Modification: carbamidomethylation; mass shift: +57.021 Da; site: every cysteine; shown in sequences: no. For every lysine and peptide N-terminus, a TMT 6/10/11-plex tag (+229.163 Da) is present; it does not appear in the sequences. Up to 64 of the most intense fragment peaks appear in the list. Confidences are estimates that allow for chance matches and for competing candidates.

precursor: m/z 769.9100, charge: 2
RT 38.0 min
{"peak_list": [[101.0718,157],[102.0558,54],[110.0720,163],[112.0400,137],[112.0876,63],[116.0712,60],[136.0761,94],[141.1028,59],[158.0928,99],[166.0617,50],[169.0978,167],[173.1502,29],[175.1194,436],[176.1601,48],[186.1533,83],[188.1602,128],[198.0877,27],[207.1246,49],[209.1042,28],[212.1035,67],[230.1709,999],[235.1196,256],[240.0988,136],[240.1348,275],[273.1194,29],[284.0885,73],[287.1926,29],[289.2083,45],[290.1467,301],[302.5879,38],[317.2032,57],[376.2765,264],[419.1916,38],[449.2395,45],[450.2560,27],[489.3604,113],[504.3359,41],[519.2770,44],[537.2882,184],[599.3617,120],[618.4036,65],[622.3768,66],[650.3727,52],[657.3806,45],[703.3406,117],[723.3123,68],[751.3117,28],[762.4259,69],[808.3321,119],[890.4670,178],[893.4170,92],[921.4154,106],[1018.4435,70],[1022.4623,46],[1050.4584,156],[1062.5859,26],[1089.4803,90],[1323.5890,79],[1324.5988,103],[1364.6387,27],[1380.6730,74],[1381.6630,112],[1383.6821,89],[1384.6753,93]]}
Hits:
* SCGGCGLEIK 0.90
Formula: C58[13C]8H113N15[15N]2O20S2
Calculated mass: 1537.7998 Da
Precursor error: +3.6 ppm
Matched intensity: 32%
Bonds covered: 7 of 9
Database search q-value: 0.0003
Organism: Mus musculus
Observed mass: 1537.805 Da
Order taken from the database: G3-C5
Labelled peaks: 102.06 immonium E; 230.17 cleaved tag; 289.21 a1; 317.20 b1; 376.28 y1; 449.24 a2; 489.36 y2; 618.40 y3; 723.31 a5; 751.31 b5; 808.33 b6; 893.42 a7; 921.42 b7; 1022.46 a8; 1050.46 b8; 1062.59 y8

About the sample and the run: Derived from Mus musculus. Experimental condition: material: skeletal muscle. Proteins were proteolysed with trypsin. Acquired on Q Exactive HF.